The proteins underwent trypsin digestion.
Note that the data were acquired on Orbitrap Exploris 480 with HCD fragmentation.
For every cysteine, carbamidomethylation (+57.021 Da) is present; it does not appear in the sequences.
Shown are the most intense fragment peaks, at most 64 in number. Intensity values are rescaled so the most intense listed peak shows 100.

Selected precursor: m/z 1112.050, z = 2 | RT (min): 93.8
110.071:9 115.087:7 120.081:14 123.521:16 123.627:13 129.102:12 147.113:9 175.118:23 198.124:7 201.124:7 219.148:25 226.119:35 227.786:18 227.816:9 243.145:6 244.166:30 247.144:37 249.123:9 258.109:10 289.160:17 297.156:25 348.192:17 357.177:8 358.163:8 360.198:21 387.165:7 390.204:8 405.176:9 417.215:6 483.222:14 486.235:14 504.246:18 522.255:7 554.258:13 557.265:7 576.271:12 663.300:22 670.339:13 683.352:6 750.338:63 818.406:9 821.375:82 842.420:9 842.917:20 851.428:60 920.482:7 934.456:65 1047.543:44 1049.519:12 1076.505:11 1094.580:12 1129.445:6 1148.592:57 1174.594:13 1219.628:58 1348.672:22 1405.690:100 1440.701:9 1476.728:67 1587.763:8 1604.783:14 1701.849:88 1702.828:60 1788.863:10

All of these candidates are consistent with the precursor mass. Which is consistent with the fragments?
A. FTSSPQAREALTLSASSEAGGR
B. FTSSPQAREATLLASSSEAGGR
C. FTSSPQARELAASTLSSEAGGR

It's B: FTSSPQAREATLLASSSEAGGR.

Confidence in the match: 99%
Peak assignments: 175.12 is y1 | 289.16 is y3 | 360.20 is y4 | 576.27 is y6 | 663.30 is y7 | 750.34 is y8 | 821.38 is y9 | 934.46 is y10 | 1047.54 is y11 | 1148.59 is y12 | 1219.63 is y13 | 1348.67 is y14 | 249.12 is b2 | 405.18 is b4-H2O | 258.11 is internal EAG | 297.16 is internal PQA | 120.08 is immonium F